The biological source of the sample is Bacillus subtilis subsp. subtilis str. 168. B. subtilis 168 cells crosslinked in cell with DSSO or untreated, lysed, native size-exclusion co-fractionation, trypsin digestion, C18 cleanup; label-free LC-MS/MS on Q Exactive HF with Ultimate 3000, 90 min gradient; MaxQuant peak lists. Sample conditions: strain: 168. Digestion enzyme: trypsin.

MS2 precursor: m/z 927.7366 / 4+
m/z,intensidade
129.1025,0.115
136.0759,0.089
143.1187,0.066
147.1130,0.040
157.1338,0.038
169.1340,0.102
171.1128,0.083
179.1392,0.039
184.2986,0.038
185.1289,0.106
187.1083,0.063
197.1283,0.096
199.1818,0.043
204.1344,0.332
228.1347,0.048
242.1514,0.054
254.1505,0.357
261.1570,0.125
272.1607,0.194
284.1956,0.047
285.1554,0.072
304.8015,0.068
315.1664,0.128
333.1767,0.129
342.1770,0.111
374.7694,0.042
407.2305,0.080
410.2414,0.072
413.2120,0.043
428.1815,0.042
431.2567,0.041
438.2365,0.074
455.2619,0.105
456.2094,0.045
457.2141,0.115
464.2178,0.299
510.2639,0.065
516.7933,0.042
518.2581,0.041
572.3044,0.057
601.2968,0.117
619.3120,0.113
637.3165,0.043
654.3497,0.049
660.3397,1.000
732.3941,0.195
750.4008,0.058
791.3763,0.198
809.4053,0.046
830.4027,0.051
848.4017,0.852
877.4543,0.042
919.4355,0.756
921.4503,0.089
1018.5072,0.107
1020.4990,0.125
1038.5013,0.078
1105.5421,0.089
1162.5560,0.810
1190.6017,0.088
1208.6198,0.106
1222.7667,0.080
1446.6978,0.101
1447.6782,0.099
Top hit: ASIYTTISNSVAIVTDGTAILGLGNIGSVAGMPVMEGK
Conf.: 0.90
Bonds covered: 17 of 37
Protein: NAD-dependent malic enzyme 1 (mleA, P54572)
Location: 130-167
Taxon: Bacillus subtilis
Ions assigned: 129.1025 is y1-H2O | 136.0759 is Y immonium | 143.1187 is VA-CO internal | 147.1130 is y1 | 157.1338 is AI-CO internal | 169.1340 is PV-CO internal | 171.1128 is VA internal | 185.1289 is AI internal | 187.1083 is y2-NH3 | 197.1283 is PV internal | 204.1344 is y2 | 228.1347 is NI internal | 254.1505 is b3-H2O | 272.1607 is b3 | 284.1956 is VAI internal | 285.1554 is LGN internal | 315.1664 is y3-H2O | 333.1767 is y3 | 342.1770 is GLGN internal | 457.2141 is PVME internal | 464.2178 is y4 | 518.2581 is b5-H2O | 619.3120 is b6-H2O | 637.3165 is b6 | 660.3397 is y6 | 732.3941 is b7-H2O | 750.4008 is b7 | 791.3763 is y7 | 830.4027 is y8-H2O | 848.4017 is y8 | 919.4355 is y9 | 1018.5072 is y10 | 1020.4990 is b10-H2O | 1038.5013 is b10 | 1105.5421 is y11 | 1162.5560 is y12 | 1190.6017 is b12-H2O | 1208.6198 is b12 | 1446.6978 is y15